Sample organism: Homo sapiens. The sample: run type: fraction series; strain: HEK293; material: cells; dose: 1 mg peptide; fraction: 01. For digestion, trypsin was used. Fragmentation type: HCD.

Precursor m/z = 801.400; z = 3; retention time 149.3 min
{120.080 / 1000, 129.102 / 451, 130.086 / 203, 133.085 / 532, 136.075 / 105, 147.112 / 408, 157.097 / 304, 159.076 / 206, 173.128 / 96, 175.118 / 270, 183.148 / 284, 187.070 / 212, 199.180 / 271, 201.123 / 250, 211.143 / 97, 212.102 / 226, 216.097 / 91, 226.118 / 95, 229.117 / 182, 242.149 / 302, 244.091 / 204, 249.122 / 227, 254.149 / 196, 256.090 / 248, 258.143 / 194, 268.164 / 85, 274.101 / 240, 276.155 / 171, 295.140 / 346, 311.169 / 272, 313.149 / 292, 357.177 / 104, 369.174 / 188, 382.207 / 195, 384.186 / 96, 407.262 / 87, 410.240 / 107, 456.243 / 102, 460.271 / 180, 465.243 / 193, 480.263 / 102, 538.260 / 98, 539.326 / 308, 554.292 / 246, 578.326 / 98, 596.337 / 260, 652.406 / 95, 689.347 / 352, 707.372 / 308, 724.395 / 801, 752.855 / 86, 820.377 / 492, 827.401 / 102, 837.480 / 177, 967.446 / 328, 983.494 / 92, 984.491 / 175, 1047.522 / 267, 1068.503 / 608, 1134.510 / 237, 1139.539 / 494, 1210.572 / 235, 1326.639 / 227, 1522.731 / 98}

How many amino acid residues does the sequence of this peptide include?
Residues: 22.

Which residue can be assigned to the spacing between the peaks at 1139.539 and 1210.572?
The gap comes to 71.033. The residue that fits is alanine (A), residue mass 71.037.

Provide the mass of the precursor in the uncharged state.
Multiplying (m/z − 1.00728) by 3 gives a neutral mass of 2401.178 Da.

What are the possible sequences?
{"[+43.0058]-LPIGNTIQPSQAATFMNDAIEK": 0.99}

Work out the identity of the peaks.
120.08,immonium F
1068.50,y9
1139.54,y10
820.38,y7
129.10,a1
147.11,y1
689.35,y6
295.14,QPS-H2O internal
967.45,y8
157.10,b1
313.15,QPS internal
596.34,PIGNTI internal
1210.57,y11
130.09,y1-NH3
254.15,b2
382.21,PIGN internal
258.14,y2-H2O
460.27,y4
276.16,y2
1522.73,y14
384.19,PSQA internal
752.86,y14-H2O^2
268.16,PIG internal

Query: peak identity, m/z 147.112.
Ion: y1. m/z: 147.112. Corresponds to the last residue (K), charge 1+.

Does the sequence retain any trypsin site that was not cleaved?
No missed cleavages.

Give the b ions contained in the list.
b1 and b2.